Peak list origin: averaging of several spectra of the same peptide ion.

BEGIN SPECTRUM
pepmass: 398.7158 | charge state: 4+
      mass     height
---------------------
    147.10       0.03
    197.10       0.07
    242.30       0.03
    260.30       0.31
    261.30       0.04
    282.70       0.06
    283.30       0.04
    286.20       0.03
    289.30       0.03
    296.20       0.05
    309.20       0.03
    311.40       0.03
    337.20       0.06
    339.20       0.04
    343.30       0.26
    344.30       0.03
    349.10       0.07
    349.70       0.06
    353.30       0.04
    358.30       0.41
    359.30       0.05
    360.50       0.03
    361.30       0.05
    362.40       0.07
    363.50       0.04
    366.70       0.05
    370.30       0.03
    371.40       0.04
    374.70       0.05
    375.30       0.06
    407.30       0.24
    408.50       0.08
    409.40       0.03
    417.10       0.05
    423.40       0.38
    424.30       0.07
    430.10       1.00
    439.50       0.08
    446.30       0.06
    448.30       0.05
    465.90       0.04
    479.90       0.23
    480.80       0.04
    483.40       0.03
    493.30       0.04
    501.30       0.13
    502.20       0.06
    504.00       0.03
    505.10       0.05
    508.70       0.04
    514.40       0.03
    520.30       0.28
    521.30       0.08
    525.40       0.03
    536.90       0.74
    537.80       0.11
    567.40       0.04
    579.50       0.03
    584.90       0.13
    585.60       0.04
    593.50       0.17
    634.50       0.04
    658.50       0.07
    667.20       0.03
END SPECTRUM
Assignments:
  147.10 y1
  260.30 y2
  407.30 y3
  520.30 y4
  634.50 y5
  423.40 b6++
  479.90 b7++
  536.90 b8++
  358.30 b8+++
  593.50 b9++
  521.30 y4 isotope
Candidates, best first:
1. RFHQEM(+15.99)LNLFLK (prob. 99%)
Modifications: oxidation on M6
Chemical formula: C73H114N20O18S
Monoisotopic mass: 1590.8341 Da
Intensity explained: 43%

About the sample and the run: Material from Escherichia coli was analysed. How were the ions fragmented? By CID. Expect fragment mass errors of up to 0.5 m/z.